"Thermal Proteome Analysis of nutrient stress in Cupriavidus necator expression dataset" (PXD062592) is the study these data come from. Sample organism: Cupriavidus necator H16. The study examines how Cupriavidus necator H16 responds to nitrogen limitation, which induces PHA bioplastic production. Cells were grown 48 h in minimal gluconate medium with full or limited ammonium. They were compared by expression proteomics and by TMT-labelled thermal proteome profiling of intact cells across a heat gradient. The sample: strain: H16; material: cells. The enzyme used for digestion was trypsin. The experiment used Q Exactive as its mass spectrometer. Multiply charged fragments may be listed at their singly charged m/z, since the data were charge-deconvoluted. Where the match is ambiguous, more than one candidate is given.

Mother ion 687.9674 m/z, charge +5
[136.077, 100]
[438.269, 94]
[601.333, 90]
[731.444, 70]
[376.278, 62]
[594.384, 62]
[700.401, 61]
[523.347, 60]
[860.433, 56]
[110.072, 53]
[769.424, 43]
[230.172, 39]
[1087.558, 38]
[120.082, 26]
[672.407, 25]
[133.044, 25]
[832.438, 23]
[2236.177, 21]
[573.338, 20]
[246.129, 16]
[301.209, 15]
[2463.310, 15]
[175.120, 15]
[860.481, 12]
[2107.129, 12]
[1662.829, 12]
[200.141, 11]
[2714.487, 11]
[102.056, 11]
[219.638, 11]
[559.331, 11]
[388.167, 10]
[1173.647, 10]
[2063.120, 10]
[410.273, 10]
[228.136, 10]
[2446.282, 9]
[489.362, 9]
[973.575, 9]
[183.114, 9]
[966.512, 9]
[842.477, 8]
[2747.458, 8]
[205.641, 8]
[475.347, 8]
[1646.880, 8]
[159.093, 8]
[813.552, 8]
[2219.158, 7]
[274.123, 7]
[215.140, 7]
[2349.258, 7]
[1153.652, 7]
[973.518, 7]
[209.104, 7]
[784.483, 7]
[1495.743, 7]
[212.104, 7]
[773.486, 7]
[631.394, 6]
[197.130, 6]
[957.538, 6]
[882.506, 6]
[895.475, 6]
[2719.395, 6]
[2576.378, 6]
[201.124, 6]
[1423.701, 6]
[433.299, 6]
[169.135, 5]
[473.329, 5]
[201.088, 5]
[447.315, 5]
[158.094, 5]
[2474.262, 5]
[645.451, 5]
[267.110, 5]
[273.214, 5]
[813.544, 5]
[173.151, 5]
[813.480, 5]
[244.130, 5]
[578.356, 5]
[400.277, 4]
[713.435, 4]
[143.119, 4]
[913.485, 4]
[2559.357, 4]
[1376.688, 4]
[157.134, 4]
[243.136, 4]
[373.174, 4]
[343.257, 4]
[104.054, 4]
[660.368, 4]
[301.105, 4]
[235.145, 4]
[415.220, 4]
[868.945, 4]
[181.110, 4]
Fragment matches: no ion series assigned
Proposed peptide: none found
Measured neutral mass: 3434.801 Da